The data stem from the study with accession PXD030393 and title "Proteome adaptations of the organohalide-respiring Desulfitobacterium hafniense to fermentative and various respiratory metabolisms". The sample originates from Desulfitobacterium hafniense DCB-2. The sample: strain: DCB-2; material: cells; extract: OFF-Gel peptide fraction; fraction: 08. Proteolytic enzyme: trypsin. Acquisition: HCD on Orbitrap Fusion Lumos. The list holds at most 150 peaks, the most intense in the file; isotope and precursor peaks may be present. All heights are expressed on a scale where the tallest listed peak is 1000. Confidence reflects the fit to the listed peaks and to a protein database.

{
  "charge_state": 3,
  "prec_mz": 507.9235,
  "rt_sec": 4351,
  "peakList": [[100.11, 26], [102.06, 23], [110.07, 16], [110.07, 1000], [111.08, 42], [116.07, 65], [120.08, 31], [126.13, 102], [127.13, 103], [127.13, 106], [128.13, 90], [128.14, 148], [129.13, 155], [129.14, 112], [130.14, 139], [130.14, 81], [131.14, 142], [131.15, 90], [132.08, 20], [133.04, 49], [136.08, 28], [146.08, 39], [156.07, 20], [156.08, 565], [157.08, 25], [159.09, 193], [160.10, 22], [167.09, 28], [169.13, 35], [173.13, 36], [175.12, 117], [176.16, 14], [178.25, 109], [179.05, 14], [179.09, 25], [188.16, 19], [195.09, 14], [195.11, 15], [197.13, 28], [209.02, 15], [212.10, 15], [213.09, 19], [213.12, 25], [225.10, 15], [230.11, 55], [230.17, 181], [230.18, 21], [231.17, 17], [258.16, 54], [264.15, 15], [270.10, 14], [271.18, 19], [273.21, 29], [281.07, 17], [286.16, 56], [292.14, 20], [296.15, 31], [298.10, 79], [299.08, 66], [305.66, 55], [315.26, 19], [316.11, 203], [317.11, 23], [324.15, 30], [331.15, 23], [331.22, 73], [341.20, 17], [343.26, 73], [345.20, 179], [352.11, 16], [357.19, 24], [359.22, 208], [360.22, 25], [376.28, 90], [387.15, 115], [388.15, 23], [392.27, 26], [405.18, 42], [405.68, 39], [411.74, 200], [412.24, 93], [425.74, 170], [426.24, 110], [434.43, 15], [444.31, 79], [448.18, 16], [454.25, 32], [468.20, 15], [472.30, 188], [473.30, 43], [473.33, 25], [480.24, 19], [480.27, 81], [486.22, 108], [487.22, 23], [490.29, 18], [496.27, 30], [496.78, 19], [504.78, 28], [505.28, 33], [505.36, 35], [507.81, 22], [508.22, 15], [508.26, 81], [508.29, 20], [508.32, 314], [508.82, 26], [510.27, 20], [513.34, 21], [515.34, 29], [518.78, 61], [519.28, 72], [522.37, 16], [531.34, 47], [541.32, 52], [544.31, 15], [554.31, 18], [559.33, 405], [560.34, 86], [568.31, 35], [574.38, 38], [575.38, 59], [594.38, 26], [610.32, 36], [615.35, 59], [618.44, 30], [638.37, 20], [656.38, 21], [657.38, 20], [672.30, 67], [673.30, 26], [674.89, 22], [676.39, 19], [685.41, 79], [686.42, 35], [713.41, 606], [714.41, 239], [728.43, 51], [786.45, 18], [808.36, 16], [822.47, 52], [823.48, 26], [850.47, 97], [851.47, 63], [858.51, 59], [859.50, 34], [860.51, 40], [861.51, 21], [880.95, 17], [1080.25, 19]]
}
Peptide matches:
#1 [+229.1629]-EISPGHWVAC[+57.0215]H	99%
Formula: C65[13C]4H101N18[15N]O18S
Calculated monoisotopic mass: 1520.7397 Da
Error: +5.9 ppm
Explained intensity: 69%
Bond coverage: 10 of 10
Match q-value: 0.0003
Protein's organism: Desulfitobacterium hafniense
Order not fixed by the main ion series: none
Assigned peaks: {"156.08": "y1+", "316.11": "y2+", "387.15": "y3+", "486.22": "y4+", "672.30": "y5+", "405.18": "y6++", "359.22": "b1+", "472.30": "b2+", "559.33": "b3+", "656.38": "b4+", "713.41": "b5+", "850.47": "b6+", "425.74": "b6++", "518.78": "b7++", "568.31": "b8++", "298.10": "y2-H2O+", "468.20": "y4-H2O+", "541.32": "b3-H2O+", "638.37": "b4-H2O+", "331.22": "a1+", "444.31": "a2+", "531.34": "a3+", "685.41": "a5+", "822.47": "a6+", "167.09": "internal GH-CO", "195.09": "internal GH", "258.16": "internal WV-CO", "286.16": "internal WV", "292.14": "internal PGH", "296.15": "internal HW-CO", "324.15": "internal HW", "331.15": "internal VAC[+57.0215]", "357.19": "internal WVA", "102.06": "Imm-E", "110.07": "Imm-H", "133.04": "Imm-C(cam)", "159.09": "Imm-W", "230.17": "whole tag", "126.13": "reporter ion", "127.13": "reporter ion", "127.13": "reporter ion", "128.13": "reporter ion", "128.14": "reporter ion", "129.13": "reporter ion", "129.14": "reporter ion", "130.14": "reporter ion", "130.14": "reporter ion", "131.14": "reporter ion", "131.15": "reporter ion", "111.08": "Imm-H iso1", "157.08": "y1+ iso1", "160.10": "Imm-W iso1", "231.17": "whole tag iso1", "317.11": "y2+ iso1", "360.22": "b1+ iso1", "388.15": "y3+ iso1", "405.68": "y6++ iso1", "426.24": "b6++ iso1", "473.30": "b2+ iso1", "487.22": "y4+ iso1", "519.28": "b7++ iso1", "560.34": "b3+ iso1", "673.30": "y5+ iso1", "686.42": "a5+ iso1", "714.41": "b5+ iso1", "823.48": "a6+ iso1", "851.47": "b6+ iso1"}